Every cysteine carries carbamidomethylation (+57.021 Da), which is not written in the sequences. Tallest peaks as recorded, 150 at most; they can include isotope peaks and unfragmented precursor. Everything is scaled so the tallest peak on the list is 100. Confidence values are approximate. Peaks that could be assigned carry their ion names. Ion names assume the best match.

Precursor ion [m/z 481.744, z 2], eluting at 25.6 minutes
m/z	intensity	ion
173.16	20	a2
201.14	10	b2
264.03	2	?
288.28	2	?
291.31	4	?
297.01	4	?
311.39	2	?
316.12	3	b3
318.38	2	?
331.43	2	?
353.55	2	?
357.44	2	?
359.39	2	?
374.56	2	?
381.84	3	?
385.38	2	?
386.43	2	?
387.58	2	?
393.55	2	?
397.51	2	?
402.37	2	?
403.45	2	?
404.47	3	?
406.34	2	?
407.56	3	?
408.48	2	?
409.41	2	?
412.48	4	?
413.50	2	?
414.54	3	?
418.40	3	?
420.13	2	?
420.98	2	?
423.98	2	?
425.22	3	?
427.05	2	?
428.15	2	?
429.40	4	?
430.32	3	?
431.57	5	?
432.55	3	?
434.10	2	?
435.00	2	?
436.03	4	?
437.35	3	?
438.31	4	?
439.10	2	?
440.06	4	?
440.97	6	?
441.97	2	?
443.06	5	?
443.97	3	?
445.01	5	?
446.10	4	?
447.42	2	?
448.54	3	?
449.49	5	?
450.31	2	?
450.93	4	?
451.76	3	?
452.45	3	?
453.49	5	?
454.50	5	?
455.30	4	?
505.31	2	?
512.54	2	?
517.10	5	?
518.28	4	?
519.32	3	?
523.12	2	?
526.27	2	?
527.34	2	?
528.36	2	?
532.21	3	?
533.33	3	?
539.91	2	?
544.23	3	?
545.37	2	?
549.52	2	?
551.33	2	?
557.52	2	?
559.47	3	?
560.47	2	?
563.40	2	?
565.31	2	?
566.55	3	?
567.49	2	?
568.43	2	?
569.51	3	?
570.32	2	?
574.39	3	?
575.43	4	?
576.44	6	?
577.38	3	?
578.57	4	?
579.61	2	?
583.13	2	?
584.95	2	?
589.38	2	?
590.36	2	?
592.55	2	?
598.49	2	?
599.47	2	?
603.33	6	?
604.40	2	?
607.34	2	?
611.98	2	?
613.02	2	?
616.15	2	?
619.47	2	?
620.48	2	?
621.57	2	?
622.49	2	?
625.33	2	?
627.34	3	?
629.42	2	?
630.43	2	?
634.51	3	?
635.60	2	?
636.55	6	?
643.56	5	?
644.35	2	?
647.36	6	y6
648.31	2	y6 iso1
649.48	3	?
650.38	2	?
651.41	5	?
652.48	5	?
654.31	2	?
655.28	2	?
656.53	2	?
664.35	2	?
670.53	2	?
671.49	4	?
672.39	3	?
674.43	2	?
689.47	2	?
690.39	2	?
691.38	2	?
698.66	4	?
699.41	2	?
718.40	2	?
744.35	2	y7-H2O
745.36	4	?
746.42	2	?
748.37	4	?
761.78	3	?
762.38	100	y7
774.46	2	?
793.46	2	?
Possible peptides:
1. SIDENLSGK (confidence 99%)
Modified residues: none
Elemental formula: C39H67N11O17
Calculated mass: 961.4716 Da
Intensity explained: 27%
Residues the ladder does not order: S1-I2, E4-K9

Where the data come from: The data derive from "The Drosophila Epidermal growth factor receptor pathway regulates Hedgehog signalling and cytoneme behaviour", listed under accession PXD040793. The sample derives from Drosophila melanogaster. Experimental condition: material: whole larvae; genotype: act-Gal4, Gal80ts > UAS-Ihog-RFP; treatment: RFP-Trap pull-down of Ihog-RFP; time: 18 h transgene expression; extract: RFP-Trap immunoprecipitate. Digestion enzyme: trypsin. The mass spectrometer used was LTQ Orbitrap Velos, with CID as the fragmentation method. Fragment masses are of low resolution, good to about 0.5 m/z.